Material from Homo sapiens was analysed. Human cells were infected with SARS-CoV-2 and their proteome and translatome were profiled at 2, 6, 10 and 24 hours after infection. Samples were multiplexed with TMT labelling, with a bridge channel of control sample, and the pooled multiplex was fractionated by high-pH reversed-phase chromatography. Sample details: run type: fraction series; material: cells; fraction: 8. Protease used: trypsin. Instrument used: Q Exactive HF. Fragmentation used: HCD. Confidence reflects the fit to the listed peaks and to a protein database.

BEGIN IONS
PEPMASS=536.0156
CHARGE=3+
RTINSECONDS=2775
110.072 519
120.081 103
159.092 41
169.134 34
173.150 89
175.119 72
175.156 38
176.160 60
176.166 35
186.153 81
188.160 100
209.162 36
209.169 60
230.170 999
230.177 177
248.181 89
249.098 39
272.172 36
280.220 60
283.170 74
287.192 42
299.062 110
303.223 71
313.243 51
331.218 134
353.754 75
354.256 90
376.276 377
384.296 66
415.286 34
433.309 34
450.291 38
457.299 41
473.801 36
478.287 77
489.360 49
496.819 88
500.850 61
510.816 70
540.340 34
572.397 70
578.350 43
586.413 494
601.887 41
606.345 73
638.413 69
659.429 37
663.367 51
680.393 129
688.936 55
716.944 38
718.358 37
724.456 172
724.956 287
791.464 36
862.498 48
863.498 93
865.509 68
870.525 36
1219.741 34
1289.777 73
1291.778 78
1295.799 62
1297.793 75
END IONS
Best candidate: (tmt)-TFQGK(tmt)PIK(tmt)
Match probability: 99%
Theoretical neutral mass: 1605.0222 Da
Precursor mass error: +1.7 ppm
Source protein: La-related protein 4B (LARP4B, Q92615)
Protein positions: 298-305
Observed mass: 1605.025 Da
Peak annotations: immonium F at 120.081, tag ion at 230.170, a1 at 303.223, b1 at 331.218, y1 at 376.276, a2 at 450.291, b2 at 478.287, y2 at 489.360, y5++ at 500.850, b5++ at 510.816, a3 at 578.350, y3 at 586.413, b3 at 606.345, y7++ at 638.413, b4 at 663.367